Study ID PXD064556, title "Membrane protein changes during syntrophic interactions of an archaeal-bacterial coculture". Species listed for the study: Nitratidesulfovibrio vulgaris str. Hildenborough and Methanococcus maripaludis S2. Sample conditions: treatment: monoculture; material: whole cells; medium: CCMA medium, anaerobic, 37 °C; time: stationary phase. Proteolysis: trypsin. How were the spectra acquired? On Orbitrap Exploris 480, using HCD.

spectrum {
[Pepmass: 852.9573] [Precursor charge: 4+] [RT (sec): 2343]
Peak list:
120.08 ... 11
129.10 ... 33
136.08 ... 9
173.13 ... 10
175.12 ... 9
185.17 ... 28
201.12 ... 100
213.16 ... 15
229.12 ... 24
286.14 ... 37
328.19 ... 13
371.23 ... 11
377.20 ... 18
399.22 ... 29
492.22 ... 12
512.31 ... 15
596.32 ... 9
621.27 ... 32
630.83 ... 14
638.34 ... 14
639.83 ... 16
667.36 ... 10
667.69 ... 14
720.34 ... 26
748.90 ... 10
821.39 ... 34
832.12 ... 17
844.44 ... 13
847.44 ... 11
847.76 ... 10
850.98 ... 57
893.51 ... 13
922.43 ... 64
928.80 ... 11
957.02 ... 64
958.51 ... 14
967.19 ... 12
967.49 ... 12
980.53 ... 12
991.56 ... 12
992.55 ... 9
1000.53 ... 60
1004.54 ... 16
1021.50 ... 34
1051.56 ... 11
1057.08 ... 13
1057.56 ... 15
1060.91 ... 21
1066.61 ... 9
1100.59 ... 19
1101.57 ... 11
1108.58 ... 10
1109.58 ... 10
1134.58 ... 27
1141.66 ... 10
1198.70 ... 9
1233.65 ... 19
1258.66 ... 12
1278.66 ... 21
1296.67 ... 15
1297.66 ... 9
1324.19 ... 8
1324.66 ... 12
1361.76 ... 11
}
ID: DIGLIIHMSAGTSISPDPNKKVIVTTVEDAMR
Confidence: 50%
Also possible: DIGLIIHMSAGTSLSPDPNKKVIVTTVEDAMR - 50%
Leucine and isoleucine cannot be told apart here.
Peak identities for the first candidate:
175.12: y1
185.17: VI-28 internal
201.12: a2
213.16: VI internal
229.12: b2
286.14: b3
371.23: a4
377.20: y3
399.22: b4
492.22: y4
512.31: b5
596.32: b12-18^2+
621.27: y5
638.34: y17^3+
639.83: b13-18^2+
667.36: y18^3+
667.69: y18^3+ 13C
720.34: y6
748.90: b15^2+
821.39: y7
850.98: y15^2+
893.51: b8
922.43: y8
928.80: y26^3+
957.02: y17^2+
980.53: b9
1000.53: y18^2+
1021.50: y9
1051.56: b10
1057.08: y19^2+
1060.91: y30^3+
1100.59: y20^2+
1108.58: b11
1109.58: b11 13C
1134.58: y10
1233.65: y11
1258.66: y24^2+
1278.66: b13-18
1296.67: b13
1324.19: y25^2+
1361.76: y12